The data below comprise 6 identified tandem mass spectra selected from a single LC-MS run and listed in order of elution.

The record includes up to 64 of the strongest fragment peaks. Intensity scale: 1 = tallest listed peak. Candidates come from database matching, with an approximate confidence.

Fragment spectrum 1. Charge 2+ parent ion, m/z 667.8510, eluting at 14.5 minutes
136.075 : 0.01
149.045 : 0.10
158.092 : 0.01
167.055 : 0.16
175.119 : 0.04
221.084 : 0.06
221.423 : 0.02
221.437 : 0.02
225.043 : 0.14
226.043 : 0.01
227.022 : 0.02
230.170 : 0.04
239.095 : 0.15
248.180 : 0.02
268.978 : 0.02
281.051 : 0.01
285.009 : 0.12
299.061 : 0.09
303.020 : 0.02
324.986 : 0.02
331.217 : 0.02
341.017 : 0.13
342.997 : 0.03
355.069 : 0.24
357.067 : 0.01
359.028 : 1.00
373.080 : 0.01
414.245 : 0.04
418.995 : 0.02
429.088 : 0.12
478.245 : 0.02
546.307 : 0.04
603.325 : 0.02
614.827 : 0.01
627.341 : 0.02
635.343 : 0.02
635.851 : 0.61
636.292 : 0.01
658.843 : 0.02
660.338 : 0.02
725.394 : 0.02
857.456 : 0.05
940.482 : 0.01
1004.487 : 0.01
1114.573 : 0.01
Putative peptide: [TMT6plex]-TSQPVDM[Oxidation]VGR
Conf.: 0.90
Also possible: -
Formula: C52[13C]4H96N15[15N]O19S; Calculated mass: 1333.6863 Da; Cleavages seen: 5 of 9
Fragment ions:
* 158.092 = y1-NH3+
* 175.119 = y1+
* 230.170 = tag ion
* 331.217 = b1+
* 414.245 = y4-CH4SO+
* 478.245 = y4+
* 546.307 = b3+
* 635.851 = parent-CH4SO++
* 658.843 = parent-H2O++
* 725.394 = b5-NH3+
* 857.456 = b6+
* 940.482 = y9-CH4SO+
* 1004.487 = b7+

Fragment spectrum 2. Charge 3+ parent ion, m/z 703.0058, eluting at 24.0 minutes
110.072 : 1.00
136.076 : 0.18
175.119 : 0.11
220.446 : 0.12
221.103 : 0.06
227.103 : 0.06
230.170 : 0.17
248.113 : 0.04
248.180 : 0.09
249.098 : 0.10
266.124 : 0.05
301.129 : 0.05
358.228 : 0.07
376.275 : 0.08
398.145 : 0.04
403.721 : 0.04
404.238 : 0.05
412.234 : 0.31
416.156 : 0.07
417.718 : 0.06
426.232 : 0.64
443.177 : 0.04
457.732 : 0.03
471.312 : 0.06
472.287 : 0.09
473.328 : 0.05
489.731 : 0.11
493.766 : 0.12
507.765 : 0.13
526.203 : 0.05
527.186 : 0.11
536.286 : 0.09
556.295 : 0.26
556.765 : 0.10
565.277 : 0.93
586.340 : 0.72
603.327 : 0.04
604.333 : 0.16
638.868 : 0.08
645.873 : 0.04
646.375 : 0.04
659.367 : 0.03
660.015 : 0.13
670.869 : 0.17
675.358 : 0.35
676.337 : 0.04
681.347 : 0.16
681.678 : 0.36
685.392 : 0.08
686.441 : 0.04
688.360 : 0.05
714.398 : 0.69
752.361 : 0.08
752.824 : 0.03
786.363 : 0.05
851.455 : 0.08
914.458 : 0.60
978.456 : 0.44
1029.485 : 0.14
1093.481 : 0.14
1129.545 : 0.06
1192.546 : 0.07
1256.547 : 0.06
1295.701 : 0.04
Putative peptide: [TMT6plex]-QLDQHYDPETDLM[Oxidation]TR
Conf.: 0.99
Also possible: -
Formula: C86[13C]4H140N23[15N]O32S; Calculated mass: 2105.9891 Da; Cleavages seen: 10 of 14
Fragment ions:
* 110.072 = immonium H
* 136.076 = immonium Y
* 175.119 = y1+
* 227.103 = int PE
* 230.170 = tag ion
* 266.124 = int QH
* 301.129 = int HY
* 358.228 = b1+
* 416.156 = int HYD
* 417.718 = b5-NH3++
* 426.232 = b5++
* 443.177 = int DPET
* 457.732 = y8-CH4SO++
* 471.312 = b2+
* 472.287 = y4-CH4SO+
* 489.731 = y8++
* 507.765 = b6++
* 536.286 = y4+
* 556.765 = b7-NH3++
* 565.277 = b7++
* 586.340 = b3+
* 688.360 = y6-CH4SO+
* 714.398 = b4+
* 752.361 = y6+
* 752.824 = y12-NH3++
* 786.363 = b11++
* 851.455 = b5+
* 914.458 = y8-CH4SO+
* 978.456 = y8+
* 1029.485 = y9-CH4SO+
* 1093.481 = y9+
* 1129.545 = b7+
* 1192.546 = y10-CH4SO+
* 1256.547 = y10+

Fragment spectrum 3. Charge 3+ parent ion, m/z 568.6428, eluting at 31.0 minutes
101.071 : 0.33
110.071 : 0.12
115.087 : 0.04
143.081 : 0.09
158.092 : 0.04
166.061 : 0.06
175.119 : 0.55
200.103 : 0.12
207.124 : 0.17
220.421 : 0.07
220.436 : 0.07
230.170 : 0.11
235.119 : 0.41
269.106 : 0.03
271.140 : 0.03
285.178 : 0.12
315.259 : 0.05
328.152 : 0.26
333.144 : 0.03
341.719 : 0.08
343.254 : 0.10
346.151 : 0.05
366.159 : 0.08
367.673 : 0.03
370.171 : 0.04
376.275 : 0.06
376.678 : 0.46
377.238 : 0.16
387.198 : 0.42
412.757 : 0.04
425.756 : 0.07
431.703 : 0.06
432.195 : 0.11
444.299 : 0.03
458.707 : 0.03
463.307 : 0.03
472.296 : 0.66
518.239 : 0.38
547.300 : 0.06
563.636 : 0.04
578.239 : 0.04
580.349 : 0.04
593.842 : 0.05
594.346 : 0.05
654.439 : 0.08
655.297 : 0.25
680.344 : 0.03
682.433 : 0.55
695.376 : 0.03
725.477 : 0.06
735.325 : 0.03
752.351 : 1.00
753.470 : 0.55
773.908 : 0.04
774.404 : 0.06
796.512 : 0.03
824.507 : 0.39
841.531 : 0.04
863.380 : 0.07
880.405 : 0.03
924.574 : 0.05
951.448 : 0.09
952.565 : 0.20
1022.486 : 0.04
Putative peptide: [TMT6plex]-LEPLAAQPHMPDR
Conf.: 0.99
Also possible: -
Formula: C72[13C]4H123N20[15N]O21S; Calculated mass: 1702.9028 Da; Cleavages seen: 10 of 12
Fragment ions:
* 101.071 = immonium Q
* 110.071 = immonium H
* 115.087 = int AA-CO
* 143.081 = int AA
* 158.092 = y1-NH3+
* 175.119 = y1+
* 200.103 = int AQ
* 207.124 = int PH-CO
* 230.170 = tag ion
* 235.119 = int PH
* 269.106 = int HM
* 271.140 = int AAQ
* 315.259 = a1+
* 328.152 = y5++
* 343.254 = b1+
* 366.159 = int PHM
* 367.673 = y6-H2O++
* 370.171 = y3-NH3+
* 376.678 = y6++
* 387.198 = y3+
* 431.703 = y7-H2O++
* 432.195 = y7-NH3++
* 444.299 = a2+
* 472.296 = b2+
* 518.239 = y4+
* 578.239 = int PHMPD
* 593.842 = b9++
* 594.346 = b9++ iso1
* 654.439 = a4+
* 655.297 = y5+
* 682.433 = b4+
* 725.477 = a5+
* 735.325 = y6-NH3+
* 752.351 = y6+
* 753.470 = b5+
* 796.512 = a6+
* 824.507 = b6+
* 863.380 = y7-NH3+
* 880.405 = y7+
* 924.574 = a7+
* 951.448 = y8+
* 952.565 = b7+
* 1022.486 = y9+

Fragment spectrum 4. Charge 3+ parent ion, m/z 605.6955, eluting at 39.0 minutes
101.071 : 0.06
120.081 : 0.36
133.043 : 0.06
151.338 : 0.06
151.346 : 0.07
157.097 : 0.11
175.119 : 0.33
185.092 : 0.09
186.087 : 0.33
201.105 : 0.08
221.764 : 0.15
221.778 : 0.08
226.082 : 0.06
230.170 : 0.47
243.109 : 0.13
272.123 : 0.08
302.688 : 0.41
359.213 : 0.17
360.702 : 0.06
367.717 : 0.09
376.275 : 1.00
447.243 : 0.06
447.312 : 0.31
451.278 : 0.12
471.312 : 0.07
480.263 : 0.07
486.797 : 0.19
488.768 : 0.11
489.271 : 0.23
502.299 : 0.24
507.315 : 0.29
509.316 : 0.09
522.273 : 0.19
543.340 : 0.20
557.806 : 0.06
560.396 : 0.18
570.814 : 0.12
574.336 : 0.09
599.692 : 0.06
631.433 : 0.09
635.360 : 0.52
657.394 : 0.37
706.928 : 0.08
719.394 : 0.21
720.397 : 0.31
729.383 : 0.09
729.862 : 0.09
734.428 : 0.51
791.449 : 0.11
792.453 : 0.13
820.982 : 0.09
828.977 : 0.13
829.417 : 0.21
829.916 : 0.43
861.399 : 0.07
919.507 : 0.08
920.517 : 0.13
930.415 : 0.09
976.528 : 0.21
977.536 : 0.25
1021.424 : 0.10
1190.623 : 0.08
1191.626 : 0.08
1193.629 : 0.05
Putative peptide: [TMT6plex]-K[TMT6plex]ANEAIIDVLDR
Conf.: 0.90
Also possible: -
Formula: C74[13C]8H141N19[15N]2O24; Calculated mass: 1814.0667 Da; Cleavages seen: 6 of 11
Fragment ions:
* 175.119 = y1+
* 230.170 = tag ion
* 451.278 = b4++
* 486.797 = b5++
* 502.299 = y4+
* 543.340 = b6++
* 599.692 = parent-H2O+++
* 657.394 = b8++
* 706.928 = b9++
* 820.982 = b11++

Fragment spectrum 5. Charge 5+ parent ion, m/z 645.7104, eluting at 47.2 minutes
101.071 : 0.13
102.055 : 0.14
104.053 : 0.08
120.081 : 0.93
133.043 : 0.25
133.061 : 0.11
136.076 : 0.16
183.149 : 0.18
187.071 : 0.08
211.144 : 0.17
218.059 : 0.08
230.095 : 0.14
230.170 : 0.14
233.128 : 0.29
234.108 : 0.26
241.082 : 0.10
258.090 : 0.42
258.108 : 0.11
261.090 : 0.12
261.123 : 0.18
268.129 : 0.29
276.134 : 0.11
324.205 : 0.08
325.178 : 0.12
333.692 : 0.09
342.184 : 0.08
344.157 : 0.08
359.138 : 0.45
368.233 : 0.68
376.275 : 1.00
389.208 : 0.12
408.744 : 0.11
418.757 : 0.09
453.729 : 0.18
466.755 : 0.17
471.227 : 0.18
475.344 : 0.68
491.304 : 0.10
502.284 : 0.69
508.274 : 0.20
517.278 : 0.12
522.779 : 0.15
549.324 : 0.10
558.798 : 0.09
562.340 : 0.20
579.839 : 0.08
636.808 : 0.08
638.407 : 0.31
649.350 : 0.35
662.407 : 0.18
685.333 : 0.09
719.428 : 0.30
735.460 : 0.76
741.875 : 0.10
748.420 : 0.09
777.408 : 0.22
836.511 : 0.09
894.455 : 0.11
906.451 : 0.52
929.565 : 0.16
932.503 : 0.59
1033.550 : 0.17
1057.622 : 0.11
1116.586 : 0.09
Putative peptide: [TMT6plex]-GSQFQEPLMEFSGAC[Carbamidomethyl]SGC[Carbamidomethyl]GETPYVK[TMT6plex]
Conf.: 0.90
Also possible: -
Formula: C134[13C]8H216N32[15N]2O45S3; Calculated mass: 3223.5030 Da; Cleavages seen: 10 of 24
Fragment ions:
* 101.071 = immonium Q
* 102.055 = immonium E
* 104.053 = immonium M
* 120.081 = immonium F
* 133.043 = immonium C(cam)
* 136.076 = immonium Y
* 183.149 = int PL-CO
* 187.071 = int GE
* 211.144 = int PL
* 218.059 = int GC[Carbamidomethyl]
* 230.170 = tag ion
* 233.128 = int PY-CO
* 258.108 = int QE
* 261.090 = int ME
* 261.123 = int PY
* 276.134 = int QF
* 342.184 = int PLM
* 368.233 = y4++
* 376.275 = y1+
* 418.757 = y5++
* 471.227 = int EPLM
* 475.344 = y2+
* 502.284 = b3+
* 638.407 = y3+
* 649.350 = b4+
* 735.460 = y4+
* 777.408 = b5+
* 836.511 = y5+
* 906.451 = b6+
* 1116.586 = b8+

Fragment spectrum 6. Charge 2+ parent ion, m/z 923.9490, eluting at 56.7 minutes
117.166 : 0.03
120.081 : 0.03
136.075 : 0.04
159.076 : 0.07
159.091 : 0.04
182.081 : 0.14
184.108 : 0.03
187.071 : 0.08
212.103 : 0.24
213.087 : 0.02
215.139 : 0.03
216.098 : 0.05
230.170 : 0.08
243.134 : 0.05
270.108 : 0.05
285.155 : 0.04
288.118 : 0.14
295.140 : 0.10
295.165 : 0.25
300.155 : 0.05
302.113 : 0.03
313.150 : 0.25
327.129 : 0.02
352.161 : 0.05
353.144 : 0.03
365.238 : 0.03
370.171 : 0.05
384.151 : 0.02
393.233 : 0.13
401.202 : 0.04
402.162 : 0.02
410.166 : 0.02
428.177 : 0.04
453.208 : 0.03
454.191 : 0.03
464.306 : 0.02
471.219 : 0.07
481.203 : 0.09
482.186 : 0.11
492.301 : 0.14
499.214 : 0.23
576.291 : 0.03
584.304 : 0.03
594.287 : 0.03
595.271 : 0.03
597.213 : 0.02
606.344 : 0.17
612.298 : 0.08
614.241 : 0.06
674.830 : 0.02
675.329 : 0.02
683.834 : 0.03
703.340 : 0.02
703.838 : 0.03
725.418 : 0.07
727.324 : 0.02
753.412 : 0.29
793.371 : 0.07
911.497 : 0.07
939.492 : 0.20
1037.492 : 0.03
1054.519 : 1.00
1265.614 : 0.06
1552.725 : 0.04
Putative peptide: [TMT6plex]-YVNFWDPNTGELY
Conf.: 0.99
Also possible: -
Formula: C85[13C]4H120N17[15N]O25; Calculated mass: 1845.8777 Da; Cleavages seen: 9 of 12
Fragment ions:
* 120.081 = immonium F
* 136.075 = immonium Y
* 159.076 = int TG
* 159.091 = immonium W
* 182.081 = y1+
* 184.108 = int PN-CO
* 187.071 = int GE
* 212.103 = int PN
* 213.087 = int DP
* 215.139 = int EL-CO
* 216.098 = int NT
* 230.170 = tag ion
* 243.134 = int EL
* 270.108 = int TGE-H2O
* 288.118 = int TGE
* 295.140 = int PNT-H2O
* 295.165 = y2+
* 300.155 = int GEL
* 302.113 = int WD
* 313.150 = int PNT
* 327.129 = int DPN
* 365.238 = a1+
* 370.171 = int PNTG
* 393.233 = b1+
* 401.202 = int TGEL
* 402.162 = int NTGE
* 428.177 = int DPNT
* 464.306 = a2+
* 492.301 = b2+
* 499.214 = int PNTGE
* 606.344 = b3+
* 612.298 = int PNTGEL
* 725.418 = a4+
* 753.412 = b4+
* 793.371 = y7+
* 911.497 = a5+
* 939.492 = b5+
* 1037.492 = b6-NH3+
* 1054.519 = b6+
* 1265.614 = b8+
* 1552.725 = b11+

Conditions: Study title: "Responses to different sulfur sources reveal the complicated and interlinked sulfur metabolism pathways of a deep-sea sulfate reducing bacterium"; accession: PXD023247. Origin (species): Oceanidesulfovibrio marinus. Sample details: run type: fraction series; strain: CS1; material: cells. The proteins were cleaved with trypsin. Instrument and fragmentation method: Q Exactive Plus, HCD.